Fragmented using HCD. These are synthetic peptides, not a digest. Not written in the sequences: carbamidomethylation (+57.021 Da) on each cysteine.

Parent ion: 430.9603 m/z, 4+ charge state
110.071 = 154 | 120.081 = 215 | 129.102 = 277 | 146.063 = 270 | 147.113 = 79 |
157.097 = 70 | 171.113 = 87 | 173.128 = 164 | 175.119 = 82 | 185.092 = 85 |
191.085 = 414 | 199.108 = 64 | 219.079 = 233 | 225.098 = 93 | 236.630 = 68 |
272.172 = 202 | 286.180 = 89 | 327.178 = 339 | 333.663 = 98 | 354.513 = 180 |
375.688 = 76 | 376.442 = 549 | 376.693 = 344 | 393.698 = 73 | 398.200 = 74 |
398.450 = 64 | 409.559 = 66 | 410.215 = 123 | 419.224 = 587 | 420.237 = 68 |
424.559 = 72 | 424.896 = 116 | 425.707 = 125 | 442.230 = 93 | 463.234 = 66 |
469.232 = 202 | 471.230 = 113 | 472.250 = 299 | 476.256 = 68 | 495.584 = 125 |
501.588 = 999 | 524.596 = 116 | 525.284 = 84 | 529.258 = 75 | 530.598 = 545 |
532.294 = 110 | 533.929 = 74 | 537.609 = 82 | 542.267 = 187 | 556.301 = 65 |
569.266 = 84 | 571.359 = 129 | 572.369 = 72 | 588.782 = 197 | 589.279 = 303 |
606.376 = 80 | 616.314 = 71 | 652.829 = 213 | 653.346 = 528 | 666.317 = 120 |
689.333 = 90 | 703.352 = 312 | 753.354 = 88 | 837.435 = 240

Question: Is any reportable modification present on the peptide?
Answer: No modification to report.

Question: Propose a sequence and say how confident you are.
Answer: {"MSPTKDSHPSPHFPR": "near certain"}

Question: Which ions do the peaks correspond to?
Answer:
mz,ion
175.119,y1
272.172,y2
556.301,y4
653.346,y5
327.178,y5^2
837.435,y7
419.224,y7^2
354.513,y9^3
588.782,y10^2
652.829,y11^2
703.352,y12^2
469.232,y12^3
501.588,y13^3
376.442,y13^4
530.598,y14^3
398.200,y14^4
219.079,b2
410.215,y7-18^2
191.085,a2
157.097,int. SP-28
171.113,int. PT-28
185.092,int. SP
199.108,int. PT
225.098,int. SH
442.230,int. PTKD
529.258,int. PTKDS
666.317,int. PTKDSH
110.071,Imm-H
120.081,Imm-F
376.693,y13^4+i
398.450,y14^4+i